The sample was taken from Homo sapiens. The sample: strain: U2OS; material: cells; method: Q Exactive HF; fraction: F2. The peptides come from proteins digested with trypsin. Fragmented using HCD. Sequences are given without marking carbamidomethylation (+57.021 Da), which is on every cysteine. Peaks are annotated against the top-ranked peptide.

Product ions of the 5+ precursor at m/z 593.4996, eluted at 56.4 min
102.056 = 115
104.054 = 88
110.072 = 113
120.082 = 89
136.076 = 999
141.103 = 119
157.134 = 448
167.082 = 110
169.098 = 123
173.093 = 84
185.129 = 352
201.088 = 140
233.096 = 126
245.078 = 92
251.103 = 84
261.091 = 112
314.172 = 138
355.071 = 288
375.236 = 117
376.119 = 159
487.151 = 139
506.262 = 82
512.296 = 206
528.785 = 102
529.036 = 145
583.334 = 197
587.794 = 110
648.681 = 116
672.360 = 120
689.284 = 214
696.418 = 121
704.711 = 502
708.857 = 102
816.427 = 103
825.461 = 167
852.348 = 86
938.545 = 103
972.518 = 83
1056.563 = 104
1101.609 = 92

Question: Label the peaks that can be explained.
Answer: {"375.236": "y3 +SLR", "512.296": "y4 +H", "583.334": "y5 +A", "696.418": "y6 +L", "825.461": "y7 +E", "938.545": "y8 +L", "1101.609": "y9 +Y", "816.427": "y13++", "972.518": "y16++ +ALQ", "648.681": "y16+++", "672.360": "y17+++ +A", "1056.563": "y18++ +P", "704.711": "y18+++", "185.129": "b2 +LA", "314.172": "b3 +E", "689.284": "b6 +MED", "852.348": "b7 +Y", "157.134": "a2", "141.103": "int. PA-CO", "169.098": "int. PA", "173.093": "int. AE-CO", "201.088": "int. AE", "233.096": "int. EM-CO", "245.078": "int. ED", "261.091": "int. EM", "376.119": "int. MED", "102.056": "imm(E)", "104.054": "imm(M)", "110.072": "imm(H)", "136.076": "imm(Y)"}

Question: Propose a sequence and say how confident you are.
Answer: LAEMEDYPAALQHQHQYLELAHSLR (99%)

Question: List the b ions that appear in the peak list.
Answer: b2, b3, b6 and b7.

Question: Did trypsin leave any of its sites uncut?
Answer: No.

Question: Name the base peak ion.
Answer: Assignment for m/z 136.076: imm(Y), i.e. the immonium ion of tyrosine.